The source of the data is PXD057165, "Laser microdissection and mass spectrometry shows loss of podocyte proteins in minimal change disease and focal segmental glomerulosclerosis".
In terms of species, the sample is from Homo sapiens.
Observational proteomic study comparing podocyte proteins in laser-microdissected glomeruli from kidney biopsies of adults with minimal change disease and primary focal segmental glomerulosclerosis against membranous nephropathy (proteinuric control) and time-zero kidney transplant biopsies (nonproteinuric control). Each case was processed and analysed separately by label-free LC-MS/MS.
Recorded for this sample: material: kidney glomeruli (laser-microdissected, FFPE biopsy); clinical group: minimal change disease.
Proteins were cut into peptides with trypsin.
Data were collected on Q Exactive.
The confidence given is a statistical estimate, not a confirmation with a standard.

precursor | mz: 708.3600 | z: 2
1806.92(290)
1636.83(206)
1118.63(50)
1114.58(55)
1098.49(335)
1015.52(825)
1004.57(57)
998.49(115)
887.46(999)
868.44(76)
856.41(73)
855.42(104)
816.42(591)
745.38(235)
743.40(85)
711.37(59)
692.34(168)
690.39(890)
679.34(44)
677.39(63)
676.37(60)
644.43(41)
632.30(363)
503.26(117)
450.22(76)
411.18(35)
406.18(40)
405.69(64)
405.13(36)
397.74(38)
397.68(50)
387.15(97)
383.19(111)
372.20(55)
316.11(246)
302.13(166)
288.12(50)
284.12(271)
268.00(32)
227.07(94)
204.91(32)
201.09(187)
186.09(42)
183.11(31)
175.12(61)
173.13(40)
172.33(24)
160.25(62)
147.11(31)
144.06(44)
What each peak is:
- 175.12: y1
- 201.09: b2
- 284.12: b3-H2O
- 302.13: b3
- 383.19: b4-H2O
- 503.26: y4
- 632.30: y5
- 745.38: y6
- 816.42: y7
- 887.46: y8
- 998.49: y9-NH3
- 1015.52: y9
- 1114.58: y10
Leading candidate: AETVQAALEEAQR
Confidence: 99%
Chemical formula: C58H98N18O23 | Calculated monoisotopic mass: 1414.7052 Da | Error: +0.2 ppm | Bond coverage: 9 of 12 | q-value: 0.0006 | Protein: Laminin subunit beta-2 (LAMB2, P55268) | Stretches of unproven order: A1-E2, E10-Q12